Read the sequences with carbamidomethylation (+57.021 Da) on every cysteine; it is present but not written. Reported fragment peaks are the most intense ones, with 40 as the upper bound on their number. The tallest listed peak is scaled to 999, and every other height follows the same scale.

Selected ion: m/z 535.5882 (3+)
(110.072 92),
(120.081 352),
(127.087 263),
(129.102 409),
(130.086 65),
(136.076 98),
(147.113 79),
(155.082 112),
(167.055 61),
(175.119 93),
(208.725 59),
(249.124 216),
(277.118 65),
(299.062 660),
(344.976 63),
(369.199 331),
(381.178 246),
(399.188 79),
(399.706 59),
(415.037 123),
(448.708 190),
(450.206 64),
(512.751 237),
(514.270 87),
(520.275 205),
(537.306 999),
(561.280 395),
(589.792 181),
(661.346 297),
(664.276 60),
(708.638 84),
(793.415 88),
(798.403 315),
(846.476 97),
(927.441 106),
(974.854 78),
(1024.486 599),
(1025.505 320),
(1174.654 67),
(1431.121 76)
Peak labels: immonium H 110.072; immonium F 120.081; y1 175.119; y5-17^2 249.124; int(GPPE) 381.178; y7^2 399.706; y9^2 512.751; y5 514.270; y10^2 561.280; y11^2 589.792; y6 661.346; y7 798.403; y8 927.441; y9 1024.486
ID: [Gln->pyro-Glu]-QDSLGPPEHFQGGPR (99%)
Modified residues: cyclisation to pyroglutamate on the N-terminus
Chemical formula: C70H101N21O23
Share of listed intensity explained: 41%
Cleavages seen: 8 of 14
Source protein: Nesprin-4 (SYNE4, Q8N205)
Organism: Homo sapiens
Measured neutral mass: 1603.743 Da
Residues whose order the peaks leave open: Q1-L4, Q11-P14

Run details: Sample origin: Homo sapiens. Fragmented by HCD.